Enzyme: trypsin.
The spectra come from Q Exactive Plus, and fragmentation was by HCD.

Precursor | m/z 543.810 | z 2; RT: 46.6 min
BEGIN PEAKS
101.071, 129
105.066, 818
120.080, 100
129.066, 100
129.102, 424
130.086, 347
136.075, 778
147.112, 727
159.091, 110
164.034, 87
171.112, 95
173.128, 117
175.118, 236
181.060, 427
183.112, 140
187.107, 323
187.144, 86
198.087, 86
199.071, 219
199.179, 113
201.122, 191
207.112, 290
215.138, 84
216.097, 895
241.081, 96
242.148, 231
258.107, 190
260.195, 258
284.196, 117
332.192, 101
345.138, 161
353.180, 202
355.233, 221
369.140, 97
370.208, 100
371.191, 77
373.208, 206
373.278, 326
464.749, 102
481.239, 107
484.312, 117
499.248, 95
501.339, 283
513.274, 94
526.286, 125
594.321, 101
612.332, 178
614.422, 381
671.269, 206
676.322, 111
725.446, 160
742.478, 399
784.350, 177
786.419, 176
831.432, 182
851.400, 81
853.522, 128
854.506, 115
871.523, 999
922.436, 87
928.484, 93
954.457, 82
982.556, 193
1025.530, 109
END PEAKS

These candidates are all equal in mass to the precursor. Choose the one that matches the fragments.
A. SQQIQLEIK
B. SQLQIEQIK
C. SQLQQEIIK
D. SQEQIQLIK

Option D.

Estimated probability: 99%
Fragment annotation: 101.071: imm(Q), 129.102: y1-H2O, 130.086: y1-NH3, 147.112: y1, 198.087: b2-H2O, 199.071: b2-NH3, 216.097: b2, 242.148: int. QI, 258.107: int. QE, 260.195: y2, 345.138: b3, 353.180: int. EQI-H2O, 355.233: int. IQL, 370.208: int. QIQ, 371.191: int. EQI, 373.278: y3, 484.312: y4-NH3, 499.248: int. QEQI, 501.339: y4, 614.422: y5, 725.446: y6-NH3, 742.478: y6, 871.523: y7, 982.556: y8-NH3